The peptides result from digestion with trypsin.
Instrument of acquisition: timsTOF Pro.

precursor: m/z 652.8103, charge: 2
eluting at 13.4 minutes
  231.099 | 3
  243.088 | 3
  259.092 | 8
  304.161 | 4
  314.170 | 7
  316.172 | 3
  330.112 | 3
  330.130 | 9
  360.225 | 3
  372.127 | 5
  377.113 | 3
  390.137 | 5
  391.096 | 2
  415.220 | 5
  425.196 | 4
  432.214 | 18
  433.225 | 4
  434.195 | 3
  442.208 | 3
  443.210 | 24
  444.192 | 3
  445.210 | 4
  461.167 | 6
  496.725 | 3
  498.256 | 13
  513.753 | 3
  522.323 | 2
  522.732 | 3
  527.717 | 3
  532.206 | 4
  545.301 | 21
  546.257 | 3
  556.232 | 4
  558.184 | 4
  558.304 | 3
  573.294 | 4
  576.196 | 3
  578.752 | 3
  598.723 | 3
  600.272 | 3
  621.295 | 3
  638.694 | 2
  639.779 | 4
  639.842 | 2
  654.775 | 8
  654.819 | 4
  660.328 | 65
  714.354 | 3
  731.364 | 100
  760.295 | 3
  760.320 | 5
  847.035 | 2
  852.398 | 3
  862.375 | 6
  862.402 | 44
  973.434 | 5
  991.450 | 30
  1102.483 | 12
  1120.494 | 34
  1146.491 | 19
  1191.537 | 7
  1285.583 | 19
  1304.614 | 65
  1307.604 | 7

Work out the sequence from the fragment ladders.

For precursor m/z 652.8103 and charge 2+: neutral mass 1303.606 Da.

Beginning at water plus a proton (19.018), read the y ions from the C-terminus:
y2 304.161: +285.143 = a gap that fits E + R, or V + W (order open)
y3 432.214: +128.053 = Q
y4 545.301: +113.087 = L/I
y5 660.328: +115.027 = D
y6 731.364: +71.036 = A
y7 862.402: +131.038 = M
y8 991.450: +129.048 = E
y9 1120.494: +129.044 = E
y10 1191.537: +71.043 = A
Remaining mass between the last y ion and MH+: 113.08 = L/I

b ions read from the N-terminal end; the starting point is a proton (1.007):
b 314.170: +313.163 = a gap, not read here
b 443.210: +129.040 = E
b 760.320: +317.110 = a gap that fits M + W (order open)

Reading, N- to C-terminus: LAEEMADLQ[285.143 Da] (unresolved stretches are given as masses). I and L are not distinguished.

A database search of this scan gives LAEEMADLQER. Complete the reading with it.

The gap of 285.143 is ER, calculated 285.144.
The whole peptide comes to 1303.608 Da, against 1303.606 measured.

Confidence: 0.99
Ions assigned:
- 304.161: y2
- 432.214: y3
- 545.301: y4
- 660.328: y5
- 731.364: y6
- 862.402: y7
- 991.450: y8
- 1120.494: y9
- 1191.537: y10
- 314.170: b3
- 443.210: b4
- 760.320: b7
- 714.354: y6-NH3
- 973.434: y8-H2O
- 1102.483: y9-H2O
- 425.196: b4-H2O
- 415.220: a4
- 1304.614: p
- 259.092: int EE
- 330.130: int AEE
- 461.167: int AEEM